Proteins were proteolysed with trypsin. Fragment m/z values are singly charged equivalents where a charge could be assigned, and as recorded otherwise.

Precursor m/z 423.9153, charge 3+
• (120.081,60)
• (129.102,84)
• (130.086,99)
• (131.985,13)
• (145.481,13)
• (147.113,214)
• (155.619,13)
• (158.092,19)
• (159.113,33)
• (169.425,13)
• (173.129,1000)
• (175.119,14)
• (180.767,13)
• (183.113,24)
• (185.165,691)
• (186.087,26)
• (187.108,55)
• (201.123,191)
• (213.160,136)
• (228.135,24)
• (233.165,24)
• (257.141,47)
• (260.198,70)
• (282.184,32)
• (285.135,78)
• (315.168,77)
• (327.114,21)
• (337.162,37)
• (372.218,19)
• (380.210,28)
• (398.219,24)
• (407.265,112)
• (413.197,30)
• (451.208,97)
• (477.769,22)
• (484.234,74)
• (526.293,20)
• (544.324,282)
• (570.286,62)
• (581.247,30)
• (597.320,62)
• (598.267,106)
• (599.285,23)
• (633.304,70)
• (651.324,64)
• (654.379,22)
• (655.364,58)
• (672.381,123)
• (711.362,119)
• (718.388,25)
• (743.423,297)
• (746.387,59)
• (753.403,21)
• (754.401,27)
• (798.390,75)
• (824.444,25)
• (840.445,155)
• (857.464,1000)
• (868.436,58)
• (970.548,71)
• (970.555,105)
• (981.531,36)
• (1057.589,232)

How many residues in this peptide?
It has 11 residues.

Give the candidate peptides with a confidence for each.
IVSLNAQHFLK (confidence 99%)

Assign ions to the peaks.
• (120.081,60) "imm F"
• (129.102,84) "y1-H2O"
• (130.086,99) "y1-NH3"
• (131.985,13) "?"
• (145.481,13) "?"
• (147.113,214) "y1"
• (155.619,13) "?"
• (158.092,19) "int. NA-CO"
• (159.113,33) "int. VS-CO"
• (169.425,13) "?"
• (173.129,1000) "int. SL-CO"
• (175.119,14) "?"
• (180.767,13) "?"
• (183.113,24) "int. SL-H2O"
• (185.165,691) "a2"
• (186.087,26) "int. NA"
• (187.108,55) "int. VS"
• (201.123,191) "int. SL"
• (213.160,136) "b2"
• (228.135,24) "int. LN"
• (233.165,24) "?"
• (257.141,47) "int. HF-CO"
• (260.198,70) "y2"
• (282.184,32) "b3-H2O"
• (285.135,78) "int. HF"
• (315.168,77) "int. SLN"
• (327.114,21) "?"
• (337.162,37) "int. AQH"
• (372.218,19) "y6 2+"
• (380.210,28) "?"
• (398.219,24) "int. HFL"
• (407.265,112) "y3"
• (413.197,30) "int. QHF"
• (451.208,97) "int. NAQH"
• (477.769,22) "?"
• (484.234,74) "int. AQHF"
• (526.293,20) "?"
• (544.324,282) "y4"
• (570.286,62) "?"
• (581.247,30) "?"
• (597.320,62) "?"
• (598.267,106) "?"
• (599.285,23) "?"
• (633.304,70) "?"
• (651.324,64) "?"
• (654.379,22) "?"
• (655.364,58) "y5-NH3"
• (672.381,123) "y5"
• (711.362,119) "?"
• (718.388,25) "?"
• (743.423,297) "y6"
• (746.387,59) "?"
• (753.403,21) "?"
• (754.401,27) "?"
• (798.390,75) "?"
• (824.444,25) "?"
• (840.445,155) "y7-NH3"
• (857.464,1000) "y7"
• (868.436,58) "?"
• (970.548,71) "y8"
• (970.555,105) "?"
• (981.531,36) "?"
• (1057.589,232) "y9"

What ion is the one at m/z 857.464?
The signal at m/z 857.464 is annotated y7: the last 7 residues (NAQHFLK), charge 1+.

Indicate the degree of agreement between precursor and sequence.
Expected m/z 423.9153; deviation 0.0 ppm.